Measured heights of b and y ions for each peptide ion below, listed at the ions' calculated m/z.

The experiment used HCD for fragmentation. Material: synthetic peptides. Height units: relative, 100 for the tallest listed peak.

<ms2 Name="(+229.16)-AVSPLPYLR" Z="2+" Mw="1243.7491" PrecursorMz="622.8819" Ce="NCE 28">
<mz_array>697.445 175.119 301.207 400.276 944.556 845.488 487.308 758.456 957.561 1070.645 548.319 288.203</mz_array>
<intensity_array>100.0 88.0 67.0 65.0 51.0 50.0 49.0 37.0 27.0 26.0 18.0 4.0</intensity_array>
<label>"b5" "y1" "b1" "b2" "y8" "y7" "b3" "y6" "b7" "b8" "y4" "y2"</label>
</ms2>

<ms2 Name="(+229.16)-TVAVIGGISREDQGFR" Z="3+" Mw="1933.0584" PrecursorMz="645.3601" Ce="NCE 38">
<mz_array>507.267 714.406 600.392 501.323 175.119 827.519 331.218 430.286 880.481 806.946 802.431 751.337 713.476 752.897 778.436 770.497 622.294 656.893 717.378 379.209 667.844 497.739 592.372 582.791 611.302 322.187 454.223</mz_array>
<intensity_array>100.0 78.0 71.0 53.0 39.0 21.0 19.0 18.0 18.0 17.0 15.0 13.0 12.0 10.0 10.0 8.0 7.0 7.0 6.0 5.0 5.0 4.0 4.0 3.0 3.0 2.0 2.0</intensity_array>
<label>"y4" "b12^2" "b4" "b3" "y1" "b7" "b1" "b2" "b15^2" "b14^2" "y15^2" "y6" "b5" "y14^2" "b13^2" "b6" "y5" "b11^2" "y13^2" "y3" "y12^2" "y8^2" "b10^2" "y10^2" "y11^2" "y2" "y7^2"</label>
</ms2>

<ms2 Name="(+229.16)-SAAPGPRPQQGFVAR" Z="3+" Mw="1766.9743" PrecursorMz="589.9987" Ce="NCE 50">
<mz_array>459.276 175.119 388.239 317.202 902.484 613.351 549.314 546.312 246.156 677.373 638.852 556.329 805.432 610.341 345.224 433.756 492.293 451.746 655.360 482.282 712.386</mz_array>
<intensity_array>100.0 86.0 84.0 43.0 36.0 28.0 14.0 11.0 10.0 10.0 8.0 7.0 7.0 5.0 4.0 4.0 4.0 2.0 2.0 1.0 1.0</intensity_array>
<label>"b3" "y1" "b2" "b1" "y8" "b5" "y5" "b9^2" "y2" "y6" "b11^2" "b4" "y7" "b10^2" "y3" "b7^2" "y4" "y8^2" "y12^2" "b8^2" "b12^2"</label>
</ms2>

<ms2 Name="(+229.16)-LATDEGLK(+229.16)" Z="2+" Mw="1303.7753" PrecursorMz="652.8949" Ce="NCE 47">
<mz_array>343.254 376.276 630.366 414.291 546.381 675.424 489.360 515.339 759.409 816.430 962.536 790.451 891.498 929.514 446.253</mz_array>
<intensity_array>100.0 75.0 47.0 43.0 26.0 18.0 11.0 11.0 11.0 11.0 6.0 4.0 4.0 3.0 1.0</intensity_array>
<label>"b1" "y1" "b4" "b2" "y3" "y4" "y2" "b3" "b5" "b6" "y7" "y5" "y6" "b7" "y6^2"</label>
</ms2>

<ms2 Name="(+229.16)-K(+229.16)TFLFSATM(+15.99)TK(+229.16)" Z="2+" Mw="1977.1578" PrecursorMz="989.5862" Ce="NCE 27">
<mz_array>587.428 376.276 1095.697 883.476 477.323 1391.744 1030.544 688.476 835.544 725.406 624.359 1143.628 1253.766 1182.729 1290.697 1602.897</mz_array>
<intensity_array>100.0 72.0 46.0 43.0 35.0 35.0 28.0 25.0 24.0 22.0 21.0 21.0 21.0 19.0 16.0 12.0</intensity_array>
<label>"b1" "y1" "b5" "y6" "y2" "y10" "y7" "b2" "b3" "y4" "y3" "y8" "b7" "b6" "y9" "b10"</label>
</ms2>

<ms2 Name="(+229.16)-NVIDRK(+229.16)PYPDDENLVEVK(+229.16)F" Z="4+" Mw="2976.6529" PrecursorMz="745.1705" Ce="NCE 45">
<mz_array>591.330 523.344 751.455 671.393 622.413 552.987 886.491 344.213 443.282 672.358 850.524 828.977 1008.034 634.344 556.366 827.494 722.937 592.879 414.250 166.086 951.012 482.294 641.406 395.589 771.464 514.645 963.608 710.053 1184.752</mz_array>
<intensity_array>100.0 97.0 69.0 55.0 54.0 51.0 47.0 45.0 40.0 40.0 28.0 26.0 22.0 20.0 18.0 14.0 13.0 11.0 10.0 9.0 9.0 6.0 4.0 3.0 3.0 2.0 2.0 1.0 1.0</intensity_array>
<label>"b11^3" "y2" "y4" "b4" "y3" "b10^3" "b11^2" "b1" "b2" "b13^3" "y5" "b10^2" "b13^2" "b12^3" "b3" "b5" "b8^2" "b6^2" "b5^2" "y1" "b12^2" "b8^3" "b7^2" "b6^3" "b9^2" "b9^3" "y6" "b14^3" "b6"</label>
</ms2>

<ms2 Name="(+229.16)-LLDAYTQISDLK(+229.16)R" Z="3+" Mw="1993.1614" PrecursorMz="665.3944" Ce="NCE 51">
<mz_array>571.365 175.119 642.402 343.254 456.338 645.461 805.466 323.234 847.520 532.377 760.488 906.513 960.604 1034.572 1189.710</mz_array>
<intensity_array>100.0 39.0 38.0 36.0 15.0 12.0 12.0 8.0 4.0 2.0 2.0 2.0 2.0 2.0 2.0</intensity_array>
<label>"b3" "y1" "b4" "b1" "b2" "y3" "b5" "y3^2" "y5" "y2" "y4" "b6" "y6" "b7" "y8"</label>
</ms2>

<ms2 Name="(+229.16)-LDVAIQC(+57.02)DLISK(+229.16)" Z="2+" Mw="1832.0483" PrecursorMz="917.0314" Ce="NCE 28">
<mz_array>458.281 463.308 628.387 689.476 557.350 741.471 343.254 376.276 1092.592 1144.587 576.392 869.529 964.534 1276.713 1375.782 804.503 1205.676 1370.755 1257.671 1490.809 1029.560 1457.787</mz_array>
<intensity_array>100.0 66.0 47.0 46.0 43.0 42.0 37.0 32.0 23.0 21.0 18.0 18.0 18.0 13.0 11.0 10.0 10.0 8.0 7.0 4.0 3.0 2.0</intensity_array>
<label>"b2" "y2" "b4" "y4" "b3" "b5" "b1" "y1" "y7" "b8" "y3" "b6" "y6" "y9" "y10" "y5" "y8" "b10" "b9" "y11" "b7" "b11"</label>
</ms2>

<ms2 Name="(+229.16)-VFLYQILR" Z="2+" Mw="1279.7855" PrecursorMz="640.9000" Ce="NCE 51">
<mz_array>476.307 175.119 329.239 589.391 752.454 288.203 401.287 529.346 692.409 880.513 805.493 952.561</mz_array>
<intensity_array>100.0 70.0 70.0 68.0 14.0 10.0 5.0 3.0 3.0 3.0 2.0 2.0</intensity_array>
<label>"b2" "y1" "b1" "b3" "b4" "y2" "y3" "y4" "y5" "b5" "y6" "y7"</label>
</ms2>

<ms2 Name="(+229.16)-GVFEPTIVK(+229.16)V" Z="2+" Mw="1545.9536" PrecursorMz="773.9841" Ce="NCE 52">
<mz_array>287.192 386.260 533.328 662.371 475.344 574.413 759.424 860.472 687.497</mz_array>
<intensity_array>100.0 78.0 27.0 21.0 14.0 5.0 5.0 3.0 1.0</intensity_array>
<label>"b1" "b2" "b3" "b4" "y2" "y3" "b5" "b6" "y4"</label>
</ms2>

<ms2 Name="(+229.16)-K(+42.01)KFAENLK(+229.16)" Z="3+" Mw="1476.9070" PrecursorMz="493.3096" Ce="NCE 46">
<mz_array>376.276 528.371 338.223 489.360 603.403 732.445 264.689 675.439 400.276 746.476 803.482 875.519</mz_array>
<intensity_array>100.0 62.0 37.0 30.0 21.0 10.0 9.0 6.0 3.0 3.0 3.0 3.0</intensity_array>
<label>"y1" "b2" "b3^2" "y2" "y3" "y4" "b2^2" "b3" "b1" "b4" "y5" "b5"</label>
</ms2>

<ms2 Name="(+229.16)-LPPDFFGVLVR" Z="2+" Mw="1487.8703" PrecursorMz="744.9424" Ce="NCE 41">
<mz_array>837.498 1146.631 343.254 175.119 1049.578 952.525 543.361 652.387 799.455 690.430 573.819 1003.545 387.271 274.187 440.307 486.340 1102.613 525.293 946.524</mz_array>
<intensity_array>100.0 91.0 86.0 47.0 40.0 28.0 21.0 21.0 18.0 17.0 15.0 14.0 8.0 7.0 5.0 5.0 5.0 4.0 3.0</intensity_array>
<label>"y7" "y10" "b1" "y1" "y9" "y8" "y5" "b4" "b5" "y6" "y10^2" "b7" "y3" "y2" "b2" "y4" "b8" "y9^2" "b6"</label>
</ms2>

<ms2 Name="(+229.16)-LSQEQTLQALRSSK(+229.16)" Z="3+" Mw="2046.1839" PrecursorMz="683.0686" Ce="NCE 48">
<mz_array>343.254 430.286 558.345 550.340 687.387 376.276 815.446 463.308 916.494 1029.578 353.724 445.785 890.562 1131.705 410.266 680.909 852.976 1018.621 1157.636 1232.752 509.814 566.356 706.441 1360.811</mz_array>
<intensity_array>100.0 72.0 69.0 64.0 63.0 51.0 40.0 38.0 22.0 7.0 5.0 5.0 5.0 5.0 4.0 4.0 4.0 4.0 4.0 4.0 3.0 3.0 3.0 2.0</intensity_array>
<label>"b1" "b2" "b3" "y3" "b4" "y1" "b5" "y2" "b6" "b7" "y4^2" "y6^2" "y6" "y8" "y5^2" "y10^2" "y13^2" "y7" "b8" "y9" "y7^2" "y8^2" "y4" "y10"</label>
</ms2>